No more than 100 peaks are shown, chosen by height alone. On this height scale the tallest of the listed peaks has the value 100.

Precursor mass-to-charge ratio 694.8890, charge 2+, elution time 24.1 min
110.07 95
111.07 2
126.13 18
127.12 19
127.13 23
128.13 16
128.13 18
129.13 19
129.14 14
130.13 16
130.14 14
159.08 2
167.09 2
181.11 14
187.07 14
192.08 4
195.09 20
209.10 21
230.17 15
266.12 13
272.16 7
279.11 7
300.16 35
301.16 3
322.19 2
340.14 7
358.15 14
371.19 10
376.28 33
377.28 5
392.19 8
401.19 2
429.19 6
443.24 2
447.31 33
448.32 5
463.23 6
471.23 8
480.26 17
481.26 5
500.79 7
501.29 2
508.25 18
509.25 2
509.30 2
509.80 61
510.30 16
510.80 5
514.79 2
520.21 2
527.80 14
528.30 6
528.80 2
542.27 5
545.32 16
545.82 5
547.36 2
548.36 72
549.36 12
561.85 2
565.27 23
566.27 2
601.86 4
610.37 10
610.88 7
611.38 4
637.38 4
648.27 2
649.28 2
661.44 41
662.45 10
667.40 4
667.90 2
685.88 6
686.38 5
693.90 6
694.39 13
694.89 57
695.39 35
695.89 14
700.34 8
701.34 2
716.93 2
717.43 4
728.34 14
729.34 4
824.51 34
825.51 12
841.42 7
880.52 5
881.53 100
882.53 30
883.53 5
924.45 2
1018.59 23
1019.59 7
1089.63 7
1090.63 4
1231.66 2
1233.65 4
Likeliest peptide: DAIAHGYITAK(tmt) [99%]
Chemical formula: C60[13C]4H102N15[15N]O18 | Theoretical neutral mass: 1387.7663 Da | Error: -2.0 ppm | Backbone bonds with an ion: 10 of 10 | From protein: Hemocyanin subunit 6 (K4EJG5) | Protein positions: 333-343 | Observed mass: 1387.763 Da | Order not shown by the fragments: none
Ions assigned:
* 881.53 = y6
* 110.07 = Imm-H
* 548.36 = y3
* 509.80 = y7(2+)
* 694.89 = p(2+)
* 661.44 = y4
* 695.39 = p(2+) 13C
* 300.16 = b3
* 824.51 = y5
* 447.31 = y2
* 376.28 = y1
* 882.53 = y6 13C
* 1018.59 = y7
* 565.27 = b6
* 127.13 = reporter ion
* 209.10 = internal AH
* 195.09 = internal HG
* 129.13 = reporter ion
* 127.12 = reporter ion
* 508.25 = b5
* 126.13 = reporter ion
* 128.13 = reporter ion
* 480.26 = a5
* 545.32 = y8(2+)
* 510.30 = y7(2+) 13C
* 130.13 = reporter ion
* 128.13 = reporter ion
* 230.17 = tag ion
* 728.34 = b7
* 187.07 = b2
* 358.15 = internal HGY
* 695.89 = p(2+) 13C2
* 129.14 = reporter ion
* 181.11 = internal AH-CO
* 130.14 = reporter ion
* 266.12 = internal AHG
* 549.36 = y3 13C
* 825.51 = y5 13C
* 371.19 = b4
* 662.45 = y4 13C
* 471.23 = internal HGYI
* 700.34 = a7
* 1089.63 = y8
* 272.16 = a3
* 841.42 = b8
* 1019.59 = y7 13C
* 500.79 = y7-H2O(2+)
* 429.19 = internal AHGY
* 685.88 = p-H2O(2+)
* 510.80 = y7(2+) 13C2
* 883.53 = y6 13C2
* 448.32 = y2 13C
* 545.82 = y8(2+) 13C
* 686.38 = p-H2O(2+) 13C
* 377.28 = y1 13C
* 481.26 = a5 13C
* 601.86 = y9(2+)
* 1090.63 = y8 13C
* 729.34 = b7 13C
* 637.38 = y10(2+)
* 301.16 = b3 13C
* 167.09 = internal HG-CO
* 501.29 = y7-H2O(2+) 13C
* 322.19 = internal IAH
* 924.45 = b9-H2O
* 566.27 = b6 13C
* 509.25 = b5 13C
* 159.08 = a2
* 111.07 = Imm-H 13C
* 701.34 = a7 13C

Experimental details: The sample material stems from Eriocheir sinensis. The sample: material: androgenic gland. The proteins underwent trypsin digestion. How were the spectra acquired? On Q Exactive HF, using HCD.